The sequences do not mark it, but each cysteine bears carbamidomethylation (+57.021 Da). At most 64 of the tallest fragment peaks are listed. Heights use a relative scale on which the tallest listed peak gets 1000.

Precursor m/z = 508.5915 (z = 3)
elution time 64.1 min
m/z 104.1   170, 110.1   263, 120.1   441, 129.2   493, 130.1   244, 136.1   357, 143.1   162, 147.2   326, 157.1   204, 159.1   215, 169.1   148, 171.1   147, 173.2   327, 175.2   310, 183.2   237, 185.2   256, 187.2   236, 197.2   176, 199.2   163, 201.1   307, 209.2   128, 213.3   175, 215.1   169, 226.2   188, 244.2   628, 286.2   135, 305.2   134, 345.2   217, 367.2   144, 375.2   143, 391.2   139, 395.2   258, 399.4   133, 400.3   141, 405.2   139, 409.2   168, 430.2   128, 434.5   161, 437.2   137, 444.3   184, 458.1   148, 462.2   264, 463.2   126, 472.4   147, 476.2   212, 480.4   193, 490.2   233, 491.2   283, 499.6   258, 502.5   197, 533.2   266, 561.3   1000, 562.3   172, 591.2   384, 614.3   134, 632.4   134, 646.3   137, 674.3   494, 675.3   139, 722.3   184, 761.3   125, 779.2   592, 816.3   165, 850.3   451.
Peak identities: 147.2 y1 +K; 244.2 y2 +P; 345.2 y3 +T; 173.2 y3++; 476.2 y4 +M; 591.2 y5 +D; 722.3 y6 +M; 779.2 y7 +G; 850.3 y8 +A; 391.2 b3 +KFD; 462.2 b4 +A; 561.3 b5 +V; 674.3 b6 +I; 129.2 y1-H2O; 533.2 a5; 646.3 a6; 104.1 imm. M; 120.1 imm. F; 562.3 b5 isotope; 675.3 b6 isotope
Leading candidate: KFDAVIAGMDMTPK (99%)
PTMs: none; Calculated monoisotopic mass: 1522.7524 Da; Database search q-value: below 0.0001

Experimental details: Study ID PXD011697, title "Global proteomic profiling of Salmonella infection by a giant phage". The origin of the sample is Salmonella phage SPN3US. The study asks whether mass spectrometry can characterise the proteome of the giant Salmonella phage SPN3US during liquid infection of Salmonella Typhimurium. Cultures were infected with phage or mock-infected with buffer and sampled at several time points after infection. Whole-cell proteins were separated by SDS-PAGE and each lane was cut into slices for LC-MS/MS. Conditions of this sample: material: cells; medium: M9CA medium with glucose. The protease used was trypsin. MS/MS acquired on Orbitrap Fusion Lumos. MS2 resolution: low (0.5 m/z tolerance).